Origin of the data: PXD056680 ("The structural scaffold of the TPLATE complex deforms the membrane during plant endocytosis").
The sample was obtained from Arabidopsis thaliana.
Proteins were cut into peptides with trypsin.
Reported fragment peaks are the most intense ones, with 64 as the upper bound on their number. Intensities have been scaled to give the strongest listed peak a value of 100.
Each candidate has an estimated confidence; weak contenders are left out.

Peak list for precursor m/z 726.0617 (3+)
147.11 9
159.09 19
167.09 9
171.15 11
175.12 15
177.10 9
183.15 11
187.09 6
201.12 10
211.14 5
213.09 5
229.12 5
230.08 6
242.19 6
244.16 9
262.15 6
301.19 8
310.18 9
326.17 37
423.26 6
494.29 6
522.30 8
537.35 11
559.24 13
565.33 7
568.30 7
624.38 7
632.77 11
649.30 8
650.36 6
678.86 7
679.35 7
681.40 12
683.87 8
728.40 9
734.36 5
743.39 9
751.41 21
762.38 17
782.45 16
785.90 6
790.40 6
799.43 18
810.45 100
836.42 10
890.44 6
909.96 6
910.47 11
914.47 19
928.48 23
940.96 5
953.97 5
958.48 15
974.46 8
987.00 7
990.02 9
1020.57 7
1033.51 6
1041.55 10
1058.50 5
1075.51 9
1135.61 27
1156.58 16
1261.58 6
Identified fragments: 147.11 (y1) | 310.18 (y2) | 423.26 (y3) | 494.29 (y4) | 565.33 (y5) | 728.40 (y6) | 799.43 (y7) | 928.48 (y8) | 1041.55 (y9) | 1156.58 (y10) | 683.87 (y12(2+)) | 537.35 (b4) | 624.38 (b5) | 681.40 (b6) | 810.45 (b7) | 1020.57 (b9) | 1135.61 (b10) | 568.30 (b10(2+)) | 910.47 (y8-H2O) | 782.45 (a7) | 183.15 (int. PI-CO) | 201.12 (int. IS) | 211.14 (int. PI) | 229.12 (int. LD) | 326.17 (int. PLD)
Plausible peptides:
#1 [Carbamidomethyl]-RPIISGEPLDIEAYAALYK, probability 0.60
Precursor neutral mass: 2175.163 Da